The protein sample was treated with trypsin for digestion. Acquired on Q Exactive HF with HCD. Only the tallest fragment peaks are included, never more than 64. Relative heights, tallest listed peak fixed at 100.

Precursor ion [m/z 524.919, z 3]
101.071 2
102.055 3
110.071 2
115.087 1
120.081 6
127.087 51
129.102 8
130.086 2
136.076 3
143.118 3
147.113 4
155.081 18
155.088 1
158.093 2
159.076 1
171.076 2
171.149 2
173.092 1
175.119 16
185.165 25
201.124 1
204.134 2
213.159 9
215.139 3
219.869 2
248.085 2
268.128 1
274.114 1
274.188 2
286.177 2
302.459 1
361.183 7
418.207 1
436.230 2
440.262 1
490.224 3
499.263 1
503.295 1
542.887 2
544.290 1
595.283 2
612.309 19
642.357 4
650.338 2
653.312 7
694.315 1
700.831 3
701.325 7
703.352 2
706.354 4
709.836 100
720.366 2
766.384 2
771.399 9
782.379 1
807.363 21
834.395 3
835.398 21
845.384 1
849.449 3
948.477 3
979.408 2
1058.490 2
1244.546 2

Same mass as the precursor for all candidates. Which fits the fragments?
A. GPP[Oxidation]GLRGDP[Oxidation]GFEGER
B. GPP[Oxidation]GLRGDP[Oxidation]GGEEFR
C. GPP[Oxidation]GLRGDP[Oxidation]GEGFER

Choice A (GPP[Oxidation]GLRGDP[Oxidation]GFEGER). b and y ions with a match: 11 for A, 9 for B and 9 for C.

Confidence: high
Assignments: 175.119 y1 +R; 361.183 y3 +GE; 490.224 y4 +E; 694.315 y6 +GF; 807.363 y7 +P[Oxidation]; 979.408 y9 +GD; 653.312 y12²⁺ +GLR; 709.836 y13²⁺ +P[Oxidation]; 155.081 b2 +GP; 268.128 b3 +P[Oxidation]; 766.384 b8; 158.093 y1-NH3; 700.831 y13-H2O²⁺; 701.325 y13-NH3²⁺; 127.087 a2; 171.076 internal P[Oxidation]G; 440.262 internal P[Oxidation]GLR; 612.309 internal P[Oxidation]GLRGD; 102.055 imm. E; 120.081 imm. F